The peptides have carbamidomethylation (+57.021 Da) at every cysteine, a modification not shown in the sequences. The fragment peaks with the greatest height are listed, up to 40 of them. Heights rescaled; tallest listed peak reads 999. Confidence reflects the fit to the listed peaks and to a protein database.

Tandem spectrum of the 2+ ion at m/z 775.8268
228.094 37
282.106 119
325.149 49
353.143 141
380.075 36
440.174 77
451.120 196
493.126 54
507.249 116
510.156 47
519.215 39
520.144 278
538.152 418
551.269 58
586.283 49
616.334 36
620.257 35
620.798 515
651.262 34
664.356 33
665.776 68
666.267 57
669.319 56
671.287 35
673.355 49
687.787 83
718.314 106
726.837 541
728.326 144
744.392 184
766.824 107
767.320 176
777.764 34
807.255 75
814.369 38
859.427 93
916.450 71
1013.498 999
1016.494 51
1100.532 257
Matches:
- DPS[Phospho]ASPGDAGEQAIR (99%)
Modifications: phosphorylation on S3 | Molecular formula: C59H96N19O28P | Calculated monoisotopic mass: 1549.6410 Da | Precursor error: -1.2 ppm | Intensity explained: 84% | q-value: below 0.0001
Assigned peaks: {"y10": 1013.498, "precursor-H3PO4^2": 726.837, "y13-H3PO4^2": 620.798, "b5": 538.152, "b5-H2O": 520.144, "y11": 1100.532, "b4": 451.120, "y7": 744.392, "precursor-NH3^2": 767.320, "b4-H3PO4": 353.143, "b3-H3PO4": 282.106, "y10^2": 507.249, "precursor-H2O^2": 766.824, "y14^2": 718.314, "y8": 859.427, "b5-H3PO4": 440.174, "b8": 807.255, "y9": 916.450, "y14-H3PO4^2": 669.319, "y6": 673.355, "y12^2": 586.283, "a5": 510.156, "y5": 616.334}

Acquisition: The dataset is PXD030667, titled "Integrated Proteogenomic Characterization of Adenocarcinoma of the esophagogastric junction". Sample species: Homo sapiens. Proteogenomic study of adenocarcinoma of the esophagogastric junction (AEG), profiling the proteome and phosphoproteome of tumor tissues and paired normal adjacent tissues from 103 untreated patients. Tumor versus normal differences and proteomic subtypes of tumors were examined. Proteolysis: trypsin. Source instrument: autoflex.